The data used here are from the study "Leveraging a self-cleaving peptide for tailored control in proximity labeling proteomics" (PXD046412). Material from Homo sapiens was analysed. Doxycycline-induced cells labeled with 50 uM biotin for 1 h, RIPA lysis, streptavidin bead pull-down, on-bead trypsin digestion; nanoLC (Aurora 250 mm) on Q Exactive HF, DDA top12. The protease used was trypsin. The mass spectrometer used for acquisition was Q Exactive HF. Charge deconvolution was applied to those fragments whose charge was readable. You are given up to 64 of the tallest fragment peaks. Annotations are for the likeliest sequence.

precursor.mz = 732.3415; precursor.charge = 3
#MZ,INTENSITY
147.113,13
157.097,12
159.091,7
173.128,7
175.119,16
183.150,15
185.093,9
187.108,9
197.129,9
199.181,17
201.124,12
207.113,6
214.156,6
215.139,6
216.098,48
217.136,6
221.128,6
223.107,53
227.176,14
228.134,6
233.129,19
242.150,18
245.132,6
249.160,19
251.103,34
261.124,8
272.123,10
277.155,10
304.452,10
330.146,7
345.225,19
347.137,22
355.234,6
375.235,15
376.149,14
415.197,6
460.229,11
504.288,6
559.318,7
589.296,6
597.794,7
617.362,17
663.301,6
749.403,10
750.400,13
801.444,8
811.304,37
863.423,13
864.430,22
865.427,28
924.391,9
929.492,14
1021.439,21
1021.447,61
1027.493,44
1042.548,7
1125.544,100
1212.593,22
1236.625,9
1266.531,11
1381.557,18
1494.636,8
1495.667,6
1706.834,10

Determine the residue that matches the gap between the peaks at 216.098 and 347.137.
The residue matching the gap of 131.039 is methionine (M), residue mass 131.040.

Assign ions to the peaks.
y1	175.119
y3	345.225
y5	589.296
y6	811.304
y7	924.391
y8	1021.447
y11	1266.531
y12	1381.557
y13	1494.636
b2	216.098
b3	347.137
b4	460.229
b8	929.492
int LLQ	355.234

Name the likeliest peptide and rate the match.
TNMLLQLDGSTPIC(+119.00)EDIGR (0.90)

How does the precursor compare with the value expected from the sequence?
Calculation gives m/z 732.3429, hence an error of -1.9 ppm.